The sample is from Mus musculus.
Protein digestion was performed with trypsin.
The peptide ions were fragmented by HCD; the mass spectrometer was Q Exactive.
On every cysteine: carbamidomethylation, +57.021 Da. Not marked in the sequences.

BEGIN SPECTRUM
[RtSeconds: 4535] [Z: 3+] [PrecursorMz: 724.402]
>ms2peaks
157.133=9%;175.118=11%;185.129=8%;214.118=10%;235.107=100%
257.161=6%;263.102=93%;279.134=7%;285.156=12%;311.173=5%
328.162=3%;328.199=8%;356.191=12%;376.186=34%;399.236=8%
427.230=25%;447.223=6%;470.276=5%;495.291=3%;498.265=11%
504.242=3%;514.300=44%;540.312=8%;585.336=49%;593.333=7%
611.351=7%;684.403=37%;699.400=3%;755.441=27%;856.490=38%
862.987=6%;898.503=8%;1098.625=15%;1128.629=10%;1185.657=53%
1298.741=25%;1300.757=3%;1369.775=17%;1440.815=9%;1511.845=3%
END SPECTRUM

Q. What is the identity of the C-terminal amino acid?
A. R = arginine.

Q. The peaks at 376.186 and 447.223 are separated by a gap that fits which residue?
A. A difference of 71.037 is observed; it matches alanine (A), residue mass 71.037.

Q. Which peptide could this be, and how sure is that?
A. DFLAGGVAAAISK(gg)TAVAPIER - 0.99

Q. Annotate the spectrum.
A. 157.133 internal-LA-CO, 175.118 y(1), 185.129 internal-LA, 214.118 internal-GGV, 235.107 a(2), 263.102 b(2), 285.156 internal-AGGV, 376.186 b(3), 399.236 y(3)-H2O, 447.223 b(4), 504.242 b(5), 514.300 y(4), 585.336 y(5), 593.333 y(10)^2, 684.403 y(6), 755.441 y(7), 856.490 y(8), 862.987 y(17)^2, 898.503 y(18)^2, 1098.625 y(9), 1185.657 y(10), 1298.741 y(11), 1369.775 y(12), 1440.815 y(13), 1511.845 y(14)

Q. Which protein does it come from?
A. ADP/ATP translocase 2 (Slc25a5, P51881), residues 11 to 31.